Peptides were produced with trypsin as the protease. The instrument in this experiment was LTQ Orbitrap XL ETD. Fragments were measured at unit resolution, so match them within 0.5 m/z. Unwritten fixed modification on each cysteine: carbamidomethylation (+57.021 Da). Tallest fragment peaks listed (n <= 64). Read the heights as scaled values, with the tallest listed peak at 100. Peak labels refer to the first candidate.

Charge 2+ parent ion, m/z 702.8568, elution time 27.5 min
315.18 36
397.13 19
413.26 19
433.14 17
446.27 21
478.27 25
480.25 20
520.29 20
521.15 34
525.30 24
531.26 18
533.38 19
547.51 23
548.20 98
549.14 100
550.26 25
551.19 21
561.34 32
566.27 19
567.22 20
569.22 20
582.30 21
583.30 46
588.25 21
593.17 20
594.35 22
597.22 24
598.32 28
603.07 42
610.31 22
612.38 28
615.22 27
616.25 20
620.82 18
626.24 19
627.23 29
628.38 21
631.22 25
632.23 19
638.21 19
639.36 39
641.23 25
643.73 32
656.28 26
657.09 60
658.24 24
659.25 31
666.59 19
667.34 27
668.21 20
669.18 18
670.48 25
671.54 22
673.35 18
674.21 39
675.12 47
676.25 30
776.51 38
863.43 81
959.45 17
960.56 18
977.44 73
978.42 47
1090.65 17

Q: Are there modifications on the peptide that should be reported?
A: Negative.

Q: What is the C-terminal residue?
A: Arginine, i.e. R.

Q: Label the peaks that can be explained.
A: [(446.27, "y4+"), (561.34, "y5+"), (776.51, "y7+"), (863.43, "y8+"), (977.44, "y9+"), (1090.65, "y10+"), (603.07, "y11++"), (315.18, "b3+"), (959.45, "b9+"), (525.30, "b5-NH3+"), (612.38, "b6-NH3+"), (978.42, "y9+ 13C")]

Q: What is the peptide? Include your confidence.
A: LSNLNSSQDTAVR, 99%

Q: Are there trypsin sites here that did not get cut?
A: None were missed.

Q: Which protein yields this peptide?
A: Regulator of nonsense transcripts 1 (TCDM_09086, V5B6D8), residues 400 to 412.

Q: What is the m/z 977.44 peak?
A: m/z 977.44 corresponds to y9+, i.e. the last 9 residues (NSSQDTAVR), charge 1+.

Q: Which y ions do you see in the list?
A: y4, y5, y7, y8, y9, y10 and y11.